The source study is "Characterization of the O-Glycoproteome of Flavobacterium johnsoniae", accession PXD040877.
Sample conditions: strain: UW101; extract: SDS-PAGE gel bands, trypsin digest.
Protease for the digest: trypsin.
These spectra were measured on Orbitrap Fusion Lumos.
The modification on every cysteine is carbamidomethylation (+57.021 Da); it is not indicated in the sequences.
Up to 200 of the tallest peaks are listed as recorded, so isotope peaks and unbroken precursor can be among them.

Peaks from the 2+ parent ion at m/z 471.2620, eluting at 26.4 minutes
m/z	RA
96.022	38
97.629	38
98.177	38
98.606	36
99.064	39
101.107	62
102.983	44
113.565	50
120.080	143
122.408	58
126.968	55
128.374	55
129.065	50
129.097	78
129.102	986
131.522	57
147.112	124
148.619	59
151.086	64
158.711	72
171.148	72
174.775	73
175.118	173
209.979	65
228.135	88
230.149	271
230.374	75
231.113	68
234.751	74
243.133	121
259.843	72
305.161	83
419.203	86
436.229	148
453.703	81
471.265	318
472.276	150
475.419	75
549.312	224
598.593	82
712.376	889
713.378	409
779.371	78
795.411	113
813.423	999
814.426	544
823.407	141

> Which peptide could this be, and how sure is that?
1. KTYLNFR, 0.99

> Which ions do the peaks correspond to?
101.107  a1
120.080  imm. F
175.118  y1
228.135  int(LN)
230.149  b2
305.161  y2-NH3
419.203  y3-NH3
436.229  y3
471.265  precursor 2+
549.312  y4
712.376  y5
713.378  y5 13C
795.411  y6-H2O
813.423  y6
814.426  y6 13C

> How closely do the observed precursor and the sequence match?
Calculated m/z 471.2638 implies an error of -3.8 ppm.